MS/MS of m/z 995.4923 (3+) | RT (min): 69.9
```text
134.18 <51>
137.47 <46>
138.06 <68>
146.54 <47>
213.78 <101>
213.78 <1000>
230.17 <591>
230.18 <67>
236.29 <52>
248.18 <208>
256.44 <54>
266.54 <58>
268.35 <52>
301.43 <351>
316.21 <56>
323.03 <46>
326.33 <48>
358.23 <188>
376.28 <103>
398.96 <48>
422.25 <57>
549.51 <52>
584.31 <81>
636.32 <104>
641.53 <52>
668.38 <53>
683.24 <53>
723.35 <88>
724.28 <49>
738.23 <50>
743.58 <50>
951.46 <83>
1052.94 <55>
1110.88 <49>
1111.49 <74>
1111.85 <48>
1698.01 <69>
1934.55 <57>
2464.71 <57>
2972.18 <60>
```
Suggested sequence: (+229.16)-QYDSVEC(+57.02)PFC(+57.02)DEVTK(+229.16)YEK(+229.16), 90%
Molecular formula: C123[13C]12H205N26[15N]3O42S2; Calculated mass: 2983.4552 Da; Explained intensity: 29%; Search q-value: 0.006; From protein: Cyclin-dependent kinase 9 (Cdk9, Q99J95); Protein positions: 4-21; Taxon: Mus musculus; Neutral mass: 2983.455 Da; Stretches of unproven order: Y2-D3, V5-E6, P8-K15, Y16-E17
Marked peaks: {"intact tag": 230.17, "b1": 358.23, "y1": 376.28, "b3": 636.32, "y3": 668.38, "b4": 723.35, "b6": 951.46, "b7": 1111.49}

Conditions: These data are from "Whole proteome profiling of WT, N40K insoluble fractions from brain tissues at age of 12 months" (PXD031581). Taxon: Mus musculus. Proteins were cut into peptides with trypsin. Fragmentation was carried out by HCD, with Q Exactive HF as the instrument.